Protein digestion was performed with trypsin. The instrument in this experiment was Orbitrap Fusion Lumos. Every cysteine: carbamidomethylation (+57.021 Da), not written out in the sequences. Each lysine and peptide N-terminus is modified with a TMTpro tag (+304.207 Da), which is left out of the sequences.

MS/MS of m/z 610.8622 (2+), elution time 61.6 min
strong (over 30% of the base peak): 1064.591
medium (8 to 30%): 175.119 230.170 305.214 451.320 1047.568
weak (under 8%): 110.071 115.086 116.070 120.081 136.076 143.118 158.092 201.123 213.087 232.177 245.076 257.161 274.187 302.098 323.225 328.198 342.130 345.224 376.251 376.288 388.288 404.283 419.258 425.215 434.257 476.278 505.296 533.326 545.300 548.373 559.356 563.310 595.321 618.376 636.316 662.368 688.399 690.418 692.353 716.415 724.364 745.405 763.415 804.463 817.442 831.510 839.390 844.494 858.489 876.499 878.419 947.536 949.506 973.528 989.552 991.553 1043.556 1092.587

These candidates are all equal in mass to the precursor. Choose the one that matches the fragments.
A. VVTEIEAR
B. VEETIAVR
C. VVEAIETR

B, namely VEETIAVR.

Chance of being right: 0.99
Peak identities:
175.119,y1 +R
274.187,y2 +V
345.224,y3 +A
559.356,y5 +TI
688.399,y6 +E
817.442,y7 +E
404.283,b1 +V
533.326,b2 +E
662.368,b3 +E
763.415,b4 +T
876.499,b5 +I
947.536,b6 +A
158.092,y1-NH3
257.161,y2-NH3
328.198,y3-NH3
745.405,b4-H2O
858.489,b5-H2O
376.288,a1
305.214,whole tag